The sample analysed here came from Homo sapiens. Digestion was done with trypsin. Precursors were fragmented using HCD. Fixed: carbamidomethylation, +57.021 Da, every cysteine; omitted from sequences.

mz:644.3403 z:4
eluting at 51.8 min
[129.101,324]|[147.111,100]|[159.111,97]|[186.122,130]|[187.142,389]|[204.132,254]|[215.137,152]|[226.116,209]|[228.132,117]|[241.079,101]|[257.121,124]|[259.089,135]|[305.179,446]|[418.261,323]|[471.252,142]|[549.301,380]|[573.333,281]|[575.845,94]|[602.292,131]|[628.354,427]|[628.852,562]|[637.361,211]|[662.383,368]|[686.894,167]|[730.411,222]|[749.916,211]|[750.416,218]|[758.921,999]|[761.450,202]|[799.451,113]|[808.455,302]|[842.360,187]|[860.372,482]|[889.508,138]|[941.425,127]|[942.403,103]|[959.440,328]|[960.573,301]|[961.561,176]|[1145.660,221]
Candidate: TLQQMEEVVGSVQGKAQVLMLTGK - 0.99
Mods: none | Precursor error: -9.2 ppm | Share of listed intensity explained: 90% | Source protein: Tetratricopeptide repeat protein 5 (TTC5, Q8N0Z6) | Location: 53-76 | Protein's organism: Homo sapiens
Ion assignments: y1-18 at 129.101, y1 at 147.111, y2-18 at 186.122, a2 at 187.142, y2 at 204.132, b2 at 215.137, VQ internal at 228.132, EE-18 internal at 241.079, QQ internal at 257.121, EE internal at 259.089, y3 at 305.179, y4 at 418.261, b4 at 471.252, y5 at 549.301, y11(2+) at 573.333, b5 at 602.292, y12-18(2+) at 628.354, y12-17(2+) at 628.852, y12(2+) at 637.361, y6 at 662.383, y13(2+) at 686.894, y14(2+) at 730.411, y15-18(2+) at 749.916, y15-18(2+) isotope at 750.416, y15(2+) at 758.921, y7 at 761.450, y16-18(2+) at 799.451, y16(2+) at 808.455, b7-18 at 842.360, b7 at 860.372, y8 at 889.508, b8-18 at 941.425, b8 at 959.440, y11 at 1145.660